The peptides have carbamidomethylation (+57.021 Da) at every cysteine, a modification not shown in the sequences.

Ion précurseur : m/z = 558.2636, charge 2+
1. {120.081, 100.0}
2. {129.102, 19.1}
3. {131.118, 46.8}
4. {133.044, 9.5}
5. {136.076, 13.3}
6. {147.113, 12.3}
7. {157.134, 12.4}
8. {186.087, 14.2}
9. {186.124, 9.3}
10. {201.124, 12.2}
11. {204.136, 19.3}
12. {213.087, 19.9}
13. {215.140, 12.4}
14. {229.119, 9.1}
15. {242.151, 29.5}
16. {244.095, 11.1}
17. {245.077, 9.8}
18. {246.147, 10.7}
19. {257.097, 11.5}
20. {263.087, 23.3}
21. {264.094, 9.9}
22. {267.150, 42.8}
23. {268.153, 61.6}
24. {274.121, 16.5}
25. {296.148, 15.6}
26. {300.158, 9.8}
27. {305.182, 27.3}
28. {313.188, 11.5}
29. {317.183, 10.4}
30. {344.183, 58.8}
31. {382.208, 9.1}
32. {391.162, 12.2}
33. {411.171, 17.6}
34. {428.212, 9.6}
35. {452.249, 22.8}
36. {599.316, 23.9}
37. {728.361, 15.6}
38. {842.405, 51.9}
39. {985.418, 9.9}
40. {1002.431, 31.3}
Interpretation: LCNEFFTGK (99%)
Mods: only the fixed ones | Monoisotopic mass: 1114.5117 Da | Mass error: +0.8 ppm | Share of listed intensity explained: 45% | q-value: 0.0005 | Order not shown by the fragments: none
Explained peaks: 147.11 = y(1) +K; 204.14 = y(2) +G; 305.18 = y(3) +T; 452.25 = y(4) +F; 599.32 = y(5) +F; 300.16 = y(5)++; 728.36 = y(6) +E; 842.41 = y(7) +N; 1002.43 = y(8) +C; 274.12 = b(2) +LC; 129.10 = y(1)-H2O; 186.12 = y(2)-H2O; 985.42 = y(8)-NH3; 391.16 = internal-NEF; 120.08 = immonium F; 133.04 = immonium C(cam)

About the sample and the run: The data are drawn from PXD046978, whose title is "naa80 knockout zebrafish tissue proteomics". Sample species: Danio rerio. Tissue lysis in NP-40 buffer, reduction/alkylation, protein aggregation capture on magnetic beads, trypsin/LysC digestion, C18 desalting; nanoLC 50 cm C18, 195 min gradient, Orbitrap Exploris 480 DDA Top15 HCD. Sample details: material: gut; genotype: wild type. The peptides result from digestion with trypsin. The fragmentation method was HCD, and the measurements were made on Orbitrap Exploris 480.